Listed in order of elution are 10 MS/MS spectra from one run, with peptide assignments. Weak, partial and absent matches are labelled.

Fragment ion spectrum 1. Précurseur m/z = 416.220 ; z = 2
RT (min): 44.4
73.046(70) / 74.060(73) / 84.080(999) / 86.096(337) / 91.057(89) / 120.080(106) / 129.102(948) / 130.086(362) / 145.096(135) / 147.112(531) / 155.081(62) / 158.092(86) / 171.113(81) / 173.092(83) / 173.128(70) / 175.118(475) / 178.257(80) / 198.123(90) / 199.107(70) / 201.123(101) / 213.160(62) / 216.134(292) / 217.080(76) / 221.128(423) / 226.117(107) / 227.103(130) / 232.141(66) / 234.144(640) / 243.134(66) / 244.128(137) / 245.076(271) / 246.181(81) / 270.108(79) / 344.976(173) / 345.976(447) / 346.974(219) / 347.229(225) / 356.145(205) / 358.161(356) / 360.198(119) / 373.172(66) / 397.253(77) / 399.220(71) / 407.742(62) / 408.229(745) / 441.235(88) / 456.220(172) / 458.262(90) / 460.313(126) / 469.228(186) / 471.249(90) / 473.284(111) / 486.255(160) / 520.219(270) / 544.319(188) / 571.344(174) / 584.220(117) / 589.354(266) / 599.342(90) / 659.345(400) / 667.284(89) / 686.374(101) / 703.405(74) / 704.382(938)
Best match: ATDALQGR
Estimated confidence: confident
Could also be: none in contention
Order not shown by the fragments: A1-T2
Fragment matches: 74.06 immonium T; 86.10 immonium L/I; 145.10 a2; 155.08 b2-H2O; 158.09 y1-NH3; 173.09 b2; 175.12 y1; 232.14 y2; 270.11 b3-H2O; 360.20 y3; 473.28 y4; 544.32 y5; 659.35 y6

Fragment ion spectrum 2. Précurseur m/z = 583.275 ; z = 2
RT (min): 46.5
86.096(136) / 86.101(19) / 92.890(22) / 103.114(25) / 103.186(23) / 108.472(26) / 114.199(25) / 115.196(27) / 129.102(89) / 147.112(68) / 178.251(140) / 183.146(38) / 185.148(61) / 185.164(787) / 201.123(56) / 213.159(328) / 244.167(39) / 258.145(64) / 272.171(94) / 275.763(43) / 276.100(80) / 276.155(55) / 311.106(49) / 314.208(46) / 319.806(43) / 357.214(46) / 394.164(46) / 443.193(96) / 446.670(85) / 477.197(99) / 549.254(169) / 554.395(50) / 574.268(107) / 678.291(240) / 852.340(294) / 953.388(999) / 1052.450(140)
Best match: LVTC[+71.0371]EGSEEK
Estimated confidence: fairly confident
Could also be: none in contention
Fragment matches: 86.10 immonium L/I; 129.10 y1-H2O; 147.11 y1; 185.16 a2; 201.12 int. VT; 213.16 b2; 258.15 y2-H2O; 276.10 int. TC[+71.0371]; 276.16 y2; 314.21 b3; 477.20 y8^2+; 549.25 y5; 574.27 p-H2O^2+; 678.29 y6; 852.34 y7; 953.39 y8; 1052.45 y9

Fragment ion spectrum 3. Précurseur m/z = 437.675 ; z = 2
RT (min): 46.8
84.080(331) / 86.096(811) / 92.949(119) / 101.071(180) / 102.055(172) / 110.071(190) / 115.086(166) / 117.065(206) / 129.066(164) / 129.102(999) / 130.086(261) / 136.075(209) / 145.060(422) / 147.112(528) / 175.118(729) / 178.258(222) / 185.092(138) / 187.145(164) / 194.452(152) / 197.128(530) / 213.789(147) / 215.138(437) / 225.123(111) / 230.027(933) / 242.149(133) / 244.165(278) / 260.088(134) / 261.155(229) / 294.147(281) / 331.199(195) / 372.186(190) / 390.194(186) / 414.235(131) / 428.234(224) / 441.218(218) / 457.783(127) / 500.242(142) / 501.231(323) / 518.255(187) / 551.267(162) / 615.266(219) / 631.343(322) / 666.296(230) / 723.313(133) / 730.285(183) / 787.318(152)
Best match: SGDC[+71.0371]FM[+15.9949]K
Estimated confidence: fairly confident
Could also be: none in contention
Fragment matches: 84.08 immonium K-NH3; 117.07 a2; 129.10 y1-H2O; 130.09 y1-NH3; 145.06 b2; 147.11 y1; 260.09 b3; 294.15 y2; 441.22 y3; 551.27 y4-CH4SO; 615.27 y4; 666.30 y5-CH4SO; 723.31 y6-CH4SO; 730.29 y5; 787.32 y6

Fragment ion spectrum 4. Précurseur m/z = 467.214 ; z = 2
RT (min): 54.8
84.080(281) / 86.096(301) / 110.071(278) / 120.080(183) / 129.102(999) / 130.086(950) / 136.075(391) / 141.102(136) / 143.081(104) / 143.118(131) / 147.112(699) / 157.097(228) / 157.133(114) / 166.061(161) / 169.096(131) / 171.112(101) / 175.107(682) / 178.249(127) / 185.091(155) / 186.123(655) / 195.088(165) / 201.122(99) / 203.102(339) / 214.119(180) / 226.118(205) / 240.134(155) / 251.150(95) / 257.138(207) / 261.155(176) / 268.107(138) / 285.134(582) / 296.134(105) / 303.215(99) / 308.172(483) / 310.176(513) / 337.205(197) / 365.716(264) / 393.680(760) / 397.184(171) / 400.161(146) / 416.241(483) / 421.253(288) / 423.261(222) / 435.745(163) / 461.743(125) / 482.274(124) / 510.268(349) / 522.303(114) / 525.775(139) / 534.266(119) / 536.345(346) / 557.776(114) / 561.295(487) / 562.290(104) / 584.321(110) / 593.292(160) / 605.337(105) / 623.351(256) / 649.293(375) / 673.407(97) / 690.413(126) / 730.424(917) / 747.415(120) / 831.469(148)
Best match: FHDSWNK
Estimated confidence: confident
Could also be: none in contention
Order not shown by the fragments: S4-W5
Fragment matches: 84.08 immonium K-NH3; 110.07 immonium H; 120.08 immonium F; 129.10 y1-H2O; 130.09 y1-NH3; 147.11 y1; 257.14 a2; 261.16 y2; 285.13 b2; 393.68 y6^2+; 400.16 b3; 534.27 y4; 649.29 y5

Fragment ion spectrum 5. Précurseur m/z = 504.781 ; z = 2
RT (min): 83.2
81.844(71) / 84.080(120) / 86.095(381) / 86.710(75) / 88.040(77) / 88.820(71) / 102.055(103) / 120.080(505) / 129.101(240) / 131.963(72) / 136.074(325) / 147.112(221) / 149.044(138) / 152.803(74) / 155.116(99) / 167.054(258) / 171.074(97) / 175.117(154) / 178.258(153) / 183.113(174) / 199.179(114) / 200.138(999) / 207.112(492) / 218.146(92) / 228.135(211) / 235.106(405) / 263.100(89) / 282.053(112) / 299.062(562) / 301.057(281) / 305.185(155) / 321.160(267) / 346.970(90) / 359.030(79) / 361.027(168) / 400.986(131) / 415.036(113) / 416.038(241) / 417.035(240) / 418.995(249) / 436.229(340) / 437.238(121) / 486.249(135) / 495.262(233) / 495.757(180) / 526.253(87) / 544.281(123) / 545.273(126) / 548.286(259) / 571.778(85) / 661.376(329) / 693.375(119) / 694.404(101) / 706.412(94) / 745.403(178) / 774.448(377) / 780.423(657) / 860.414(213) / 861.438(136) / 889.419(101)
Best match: AYLLNIC[+71.0371]K
Estimated confidence: fairly confident
Could also be: none in contention
Fragment matches: 84.08 immonium K-NH3; 86.10 immonium L/I; 129.10 y1-H2O; 136.07 immonium Y; 147.11 y1; 207.11 a2; 235.11 b2; 321.16 y2; 548.29 y4; 661.38 y5; 774.45 y6

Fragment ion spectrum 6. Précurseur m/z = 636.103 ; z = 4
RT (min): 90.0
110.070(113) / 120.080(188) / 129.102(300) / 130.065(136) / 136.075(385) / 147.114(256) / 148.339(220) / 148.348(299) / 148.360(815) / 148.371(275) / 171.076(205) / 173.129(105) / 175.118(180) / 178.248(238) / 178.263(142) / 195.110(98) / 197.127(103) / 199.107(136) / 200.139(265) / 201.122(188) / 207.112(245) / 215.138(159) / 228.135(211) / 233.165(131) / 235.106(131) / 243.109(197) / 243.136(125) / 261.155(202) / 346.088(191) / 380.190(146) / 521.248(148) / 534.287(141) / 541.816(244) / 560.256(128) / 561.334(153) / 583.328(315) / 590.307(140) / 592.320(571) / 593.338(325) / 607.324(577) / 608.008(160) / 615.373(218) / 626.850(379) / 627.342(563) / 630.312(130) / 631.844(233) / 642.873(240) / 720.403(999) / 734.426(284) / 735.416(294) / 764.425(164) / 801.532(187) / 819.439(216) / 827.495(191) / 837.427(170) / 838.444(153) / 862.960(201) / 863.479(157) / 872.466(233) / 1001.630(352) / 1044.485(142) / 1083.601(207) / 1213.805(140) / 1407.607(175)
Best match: NIIHELPPTNQVLSLHTM[Oxidation]LLNK
Estimated confidence: fairly confident
Could also be: none in contention
Order not shown by the fragments: N1-I2, I3-E5, P8-Q11, L13-L15, T17-L20
Fragment matches: 110.07 immonium H; 129.10 y1-H2O; 147.11 y1; 200.14 a2; 228.14 b2; 261.16 y2; 593.34 y10^2+; 607.32 b5; 608.01 y16^3+; 631.84 p-NH3^4+; 642.87 y11^2+; 720.40 b6; 735.42 y6; 862.96 y15^2+; 872.47 y7

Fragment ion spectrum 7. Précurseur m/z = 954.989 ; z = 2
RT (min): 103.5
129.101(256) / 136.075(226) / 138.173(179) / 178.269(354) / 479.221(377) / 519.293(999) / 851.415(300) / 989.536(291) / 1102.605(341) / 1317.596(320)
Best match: VTYDLSQLENNLPQFK
Estimated confidence: tentative
Could also be: none in contention
Fragment matches: 129.10 y1-H2O; 136.08 immonium Y; 479.22 b4; 519.29 y4; 1102.61 y9

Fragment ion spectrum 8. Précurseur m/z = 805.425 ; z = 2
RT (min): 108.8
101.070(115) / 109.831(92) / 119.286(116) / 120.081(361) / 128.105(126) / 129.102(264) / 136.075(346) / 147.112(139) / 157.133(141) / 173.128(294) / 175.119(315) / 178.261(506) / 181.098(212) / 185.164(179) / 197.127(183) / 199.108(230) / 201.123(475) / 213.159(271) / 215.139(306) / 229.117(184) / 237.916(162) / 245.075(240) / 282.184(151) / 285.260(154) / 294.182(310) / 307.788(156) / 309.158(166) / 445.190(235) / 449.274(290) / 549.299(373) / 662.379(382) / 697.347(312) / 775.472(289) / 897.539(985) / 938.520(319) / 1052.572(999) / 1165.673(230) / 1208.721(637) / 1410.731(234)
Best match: SLDEINYLLSSISR
Estimated confidence: confident
Could also be: none in contention
Order not shown by the fragments: S1-L2, D3-E4, S10-S13
Fragment matches: 136.08 immonium Y; 173.13 a2; 175.12 y1; 201.12 b2; 445.19 b4; 549.30 y5; 662.38 y6; 775.47 y7; 938.52 y8; 1052.57 y9; 1165.67 y10

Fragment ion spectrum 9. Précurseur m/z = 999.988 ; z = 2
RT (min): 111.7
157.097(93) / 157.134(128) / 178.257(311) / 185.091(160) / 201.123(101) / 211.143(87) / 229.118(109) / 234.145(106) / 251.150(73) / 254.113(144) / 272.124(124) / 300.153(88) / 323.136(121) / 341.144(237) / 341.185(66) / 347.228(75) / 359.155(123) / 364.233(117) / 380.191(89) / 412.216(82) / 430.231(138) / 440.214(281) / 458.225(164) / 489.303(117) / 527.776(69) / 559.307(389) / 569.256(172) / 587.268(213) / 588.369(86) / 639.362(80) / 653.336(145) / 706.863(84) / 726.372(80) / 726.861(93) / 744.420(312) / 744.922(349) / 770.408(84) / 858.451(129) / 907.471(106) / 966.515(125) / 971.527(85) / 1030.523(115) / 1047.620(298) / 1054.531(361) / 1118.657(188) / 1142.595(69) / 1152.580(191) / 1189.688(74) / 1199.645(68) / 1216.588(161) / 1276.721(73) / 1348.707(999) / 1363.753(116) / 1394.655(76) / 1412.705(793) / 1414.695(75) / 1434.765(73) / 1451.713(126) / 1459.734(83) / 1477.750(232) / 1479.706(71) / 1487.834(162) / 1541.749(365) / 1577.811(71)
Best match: SPSSVEPVADM[Oxidation]LMGLFFR
Estimated confidence: fairly confident
Could also be: SPSSVEPVADMLM[Oxidation]GLFFR [doubtful]
These differ only in where the modification sits.
Order not shown by the fragments: S1-P2, P7-V8, A9-D10, M11-L12, G14-R18
Fragment matches, taking the likeliest candidate: 157.10 a2; 185.09 b2; 254.11 b3-H2O; 272.12 b3; 341.14 b4-H2O; 359.16 b4; 430.23 a5; 440.21 b5-H2O; 458.23 b5; 569.26 b6-H2O; 587.27 b6; 639.36 y5; 706.86 y12^2+; 770.41 y6; 1030.52 y8; 1152.58 y10-CH4SO; 1216.59 y10; 1348.71 y12-CH4SO; 1412.71 y12; 1477.75 y13-CH4SO; 1541.75 y13
Further peaks fit a co-eluting peptide: LHIVSENNFPTAAGLASSAAGFAALVSAIAK (3+, m/z 1000.21): 251.15 b2; 364.23 b3; 489.30 y5; 588.37 y6; 1047.62 y11; 1054.53 b9; 1118.66 y12; 1189.69 y13; 1276.72 y14; 1363.75 y15

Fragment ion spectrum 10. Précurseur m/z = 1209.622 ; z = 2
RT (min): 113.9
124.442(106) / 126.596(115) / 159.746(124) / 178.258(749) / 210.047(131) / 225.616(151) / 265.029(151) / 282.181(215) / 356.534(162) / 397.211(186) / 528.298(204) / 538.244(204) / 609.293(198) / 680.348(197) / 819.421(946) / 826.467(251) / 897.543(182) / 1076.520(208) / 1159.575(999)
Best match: SVLDLLNAFTNAPGWPIADFEK
Estimated confidence: fairly confident
Could also be: none in contention
Order not shown by the fragments: S1-L5, L6-A8, F9-A12, P13-W15, P16-I17, D19-K22
Fragment matches: 282.18 b3-H2O; 397.21 b4-H2O; 528.30 b5; 538.24 y4; 609.29 y5; 819.42 y7; 826.47 b8; 1159.58 y10

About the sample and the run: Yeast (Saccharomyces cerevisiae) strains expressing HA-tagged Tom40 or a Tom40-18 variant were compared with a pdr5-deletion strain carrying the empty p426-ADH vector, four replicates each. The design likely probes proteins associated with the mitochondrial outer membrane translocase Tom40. The protein sample was treated with trypsin for digestion. Fragmented using HCD.